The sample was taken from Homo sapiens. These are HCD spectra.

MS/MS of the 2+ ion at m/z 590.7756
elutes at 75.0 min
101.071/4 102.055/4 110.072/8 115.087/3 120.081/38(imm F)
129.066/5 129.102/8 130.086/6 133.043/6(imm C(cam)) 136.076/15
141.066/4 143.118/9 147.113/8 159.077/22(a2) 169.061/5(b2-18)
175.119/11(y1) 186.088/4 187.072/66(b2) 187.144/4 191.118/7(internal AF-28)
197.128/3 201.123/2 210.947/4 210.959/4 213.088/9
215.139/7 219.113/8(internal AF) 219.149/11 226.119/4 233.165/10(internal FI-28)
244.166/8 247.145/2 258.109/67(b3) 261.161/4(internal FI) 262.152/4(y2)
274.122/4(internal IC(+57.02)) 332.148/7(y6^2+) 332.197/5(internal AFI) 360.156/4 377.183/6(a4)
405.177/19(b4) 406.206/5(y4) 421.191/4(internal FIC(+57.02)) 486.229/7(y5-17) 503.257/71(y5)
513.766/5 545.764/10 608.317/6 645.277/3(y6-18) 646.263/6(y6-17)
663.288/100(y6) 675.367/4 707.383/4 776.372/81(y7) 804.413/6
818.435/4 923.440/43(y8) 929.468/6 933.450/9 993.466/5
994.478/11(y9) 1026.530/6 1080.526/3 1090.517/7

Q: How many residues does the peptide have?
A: Number of residues: 11.

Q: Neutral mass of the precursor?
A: Take the m/z, subtract 1.00728, multiply what remains by 2, and you get 1179.537 Da.

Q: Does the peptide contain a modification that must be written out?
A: Yes, it is modified: carbamidomethylation on C6.

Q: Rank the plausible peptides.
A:
1) DAAFIC(+57.02)PGSSR (prob. 0.99)

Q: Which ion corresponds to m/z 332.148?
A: The peak at m/z 332.148 is y6^2+: the last 6 residues (CPGSSR), charge 2+.